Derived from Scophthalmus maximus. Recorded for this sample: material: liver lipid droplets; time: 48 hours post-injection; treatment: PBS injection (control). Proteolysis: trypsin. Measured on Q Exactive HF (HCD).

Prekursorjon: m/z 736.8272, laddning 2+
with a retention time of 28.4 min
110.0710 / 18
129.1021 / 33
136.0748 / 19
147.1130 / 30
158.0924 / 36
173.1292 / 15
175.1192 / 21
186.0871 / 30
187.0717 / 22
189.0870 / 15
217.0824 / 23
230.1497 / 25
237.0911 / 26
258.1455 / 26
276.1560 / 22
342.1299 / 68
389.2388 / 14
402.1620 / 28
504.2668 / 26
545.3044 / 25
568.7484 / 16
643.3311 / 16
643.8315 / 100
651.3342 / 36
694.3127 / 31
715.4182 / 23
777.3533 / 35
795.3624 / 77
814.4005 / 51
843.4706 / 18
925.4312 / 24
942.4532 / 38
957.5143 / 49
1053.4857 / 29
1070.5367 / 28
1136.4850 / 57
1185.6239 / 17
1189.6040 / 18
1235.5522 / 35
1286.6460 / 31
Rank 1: ADSEQQYFDIEK [90%]
Molecular formula: C64H93N15O25; Cleavages seen: 8 of 11; Residues whose order the peaks leave open: A1-D2, S3-Q5
Identified fragments:
y6	814.4005
y7	942.4532
y5	651.3342
y1-H2O	129.1021
y1	147.1130
y8-NH3	1053.4857
y2-H2O	258.1455
y4	504.2668
y7-NH3	925.4312
y2	276.1560
b2	187.0717
Imm-Y	136.0748
y3	389.2388